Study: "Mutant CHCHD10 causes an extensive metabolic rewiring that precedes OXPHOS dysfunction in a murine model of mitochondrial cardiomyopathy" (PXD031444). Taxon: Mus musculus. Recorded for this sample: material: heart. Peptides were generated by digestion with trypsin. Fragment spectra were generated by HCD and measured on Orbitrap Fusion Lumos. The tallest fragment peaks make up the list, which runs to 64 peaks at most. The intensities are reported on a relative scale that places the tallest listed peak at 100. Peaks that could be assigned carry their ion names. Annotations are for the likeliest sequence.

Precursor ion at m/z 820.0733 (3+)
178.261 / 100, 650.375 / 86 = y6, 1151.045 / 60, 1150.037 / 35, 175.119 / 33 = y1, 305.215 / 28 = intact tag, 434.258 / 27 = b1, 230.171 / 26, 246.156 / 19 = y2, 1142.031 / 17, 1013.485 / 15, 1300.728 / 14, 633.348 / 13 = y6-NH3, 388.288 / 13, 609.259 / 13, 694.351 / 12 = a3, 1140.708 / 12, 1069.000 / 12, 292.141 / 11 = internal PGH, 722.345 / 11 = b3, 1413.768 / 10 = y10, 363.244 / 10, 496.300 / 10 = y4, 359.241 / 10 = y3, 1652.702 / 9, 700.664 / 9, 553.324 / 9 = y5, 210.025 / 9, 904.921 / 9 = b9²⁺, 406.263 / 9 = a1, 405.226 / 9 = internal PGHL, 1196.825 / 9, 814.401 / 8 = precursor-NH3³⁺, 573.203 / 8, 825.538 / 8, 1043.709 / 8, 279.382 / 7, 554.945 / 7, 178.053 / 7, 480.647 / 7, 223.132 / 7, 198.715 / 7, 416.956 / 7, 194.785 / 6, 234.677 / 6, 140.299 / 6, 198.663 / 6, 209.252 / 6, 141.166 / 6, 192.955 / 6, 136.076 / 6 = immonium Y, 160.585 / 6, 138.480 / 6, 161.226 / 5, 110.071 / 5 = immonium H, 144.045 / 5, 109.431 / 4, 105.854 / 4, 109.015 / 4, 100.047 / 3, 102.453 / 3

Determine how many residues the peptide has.
Residue count: 15.

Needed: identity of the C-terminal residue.
R, arginine.

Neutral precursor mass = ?
The m/z less the proton mass (1.00728), all multiplied by 3, is 2457.198 Da.

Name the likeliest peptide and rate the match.
(tmtpro)-EQC(cam)C(cam)YNC(cam)GK(tmtpro)PGHLAR
P(correct): 99%

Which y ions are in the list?
y1, y2, y3, y4, y5, y6 and y10.

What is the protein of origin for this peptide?
CCHC-type zinc finger nucleic acid binding protein (Cnbp, P53996), residues 96 to 110.